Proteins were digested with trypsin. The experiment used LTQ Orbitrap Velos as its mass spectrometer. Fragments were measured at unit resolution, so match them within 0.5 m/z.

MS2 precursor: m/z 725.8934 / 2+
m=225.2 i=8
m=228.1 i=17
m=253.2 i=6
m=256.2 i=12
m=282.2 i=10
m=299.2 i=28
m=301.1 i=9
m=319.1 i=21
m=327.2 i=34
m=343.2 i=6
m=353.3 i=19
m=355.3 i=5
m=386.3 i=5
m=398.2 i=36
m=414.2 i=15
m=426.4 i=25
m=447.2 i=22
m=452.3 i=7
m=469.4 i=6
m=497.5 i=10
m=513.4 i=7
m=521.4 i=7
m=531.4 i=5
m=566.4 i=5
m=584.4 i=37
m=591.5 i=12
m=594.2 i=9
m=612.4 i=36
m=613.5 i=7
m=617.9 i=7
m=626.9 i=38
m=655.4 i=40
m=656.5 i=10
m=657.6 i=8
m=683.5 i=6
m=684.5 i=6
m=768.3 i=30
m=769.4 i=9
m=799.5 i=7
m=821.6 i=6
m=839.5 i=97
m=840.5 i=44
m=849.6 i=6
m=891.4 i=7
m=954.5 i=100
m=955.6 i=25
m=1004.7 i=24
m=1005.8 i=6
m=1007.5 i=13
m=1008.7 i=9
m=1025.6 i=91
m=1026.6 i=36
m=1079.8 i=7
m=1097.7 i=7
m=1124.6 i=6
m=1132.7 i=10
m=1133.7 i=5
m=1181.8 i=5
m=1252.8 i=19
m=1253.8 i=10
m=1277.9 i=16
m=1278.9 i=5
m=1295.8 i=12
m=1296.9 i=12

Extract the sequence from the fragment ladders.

From precursor m/z 725.8934 and charge 2+, the neutral mass comes to 1449.772 Da.

y ladder from the C-terminus, baseline water + proton = 19.018:
y2 319.1: +300.1 = possibly H + Y, or N + W (order not shown)
y4 612.4: +293.3 = possibly H + R (order not shown)
y5 683.5: +71.1 = A
y? 954.5: +271.0 = possibly D + R (order not shown)
y? 1025.6: +71.1 = A
y? 1124.6: +99.0 = V
y? 1181.8: +57.2 = G
y? 1252.8: +71.0 = A
Beyond the last y ion, up to the whole peptide (MH+): 198.0 = possibly P + T, or V + V (order not shown)

b-ion ladder, read starting at the N-terminus, from a single proton (1.007):
b? 327.2: +326.2 = perhaps Y + Y
b? 426.4: +99.2 = V
b? 497.5: +71.1 = A
b? 584.4: +86.9 = S
b? 655.4: +71.0 = A
b? 839.5: +184.1 = possibly A + L/I, or P + S (order not shown)
b? 1132.7: +293.2 = possibly H + R (order not shown)
b? 1295.8: +163.1 = Y
Going from the last b ion to the whole peptide (MH+ minus water): 137.0 = H

Joining the ladders at b 655.4 and y 683.5: 112.9 = L/I

Putting the steps together: (198.0 Da)AGVASALA(293.2 Da)YH. This is not a full sequence. I and L are not distinguished.

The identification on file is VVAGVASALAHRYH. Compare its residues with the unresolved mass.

- VV: calculated 198.137, observed 198.0
- HR: calculated 293.160, observed 293.2
Total: 1449.784 Da calculated, 1449.772 Da from the precursor.

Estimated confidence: fairly high, 90%
Explained peaks: 253.2 -> b3-NH3, 299.2 -> a4, 301.1 -> y2-H2O, 319.1 -> y2, 327.2 -> b4, 398.2 -> a5, 426.4 -> b5, 469.4 -> a6, 497.5 -> b6, 513.4 -> y9++, 566.4 -> b7-H2O, 584.4 -> b7, 591.5 -> y11++, 594.2 -> y4-H2O, 612.4 -> y4, 613.5 -> y4 iso1, 617.9 -> y12-H2O++, 626.9 -> y12++, 655.4 -> b8, 656.5 -> b8 iso1, 683.5 -> y5, 821.6 -> b10-H2O, 839.5 -> b10, 840.5 -> b10 iso1, 849.6 -> y7-H2O, 954.5 -> y8, 955.6 -> y8 iso1, 1025.6 -> y9, 1026.6 -> y9 iso1, 1124.6 -> y10, 1132.7 -> b12, 1133.7 -> b12 iso1, 1181.8 -> y11, 1252.8 -> y12, 1253.8 -> y12 iso1, 1295.8 -> b13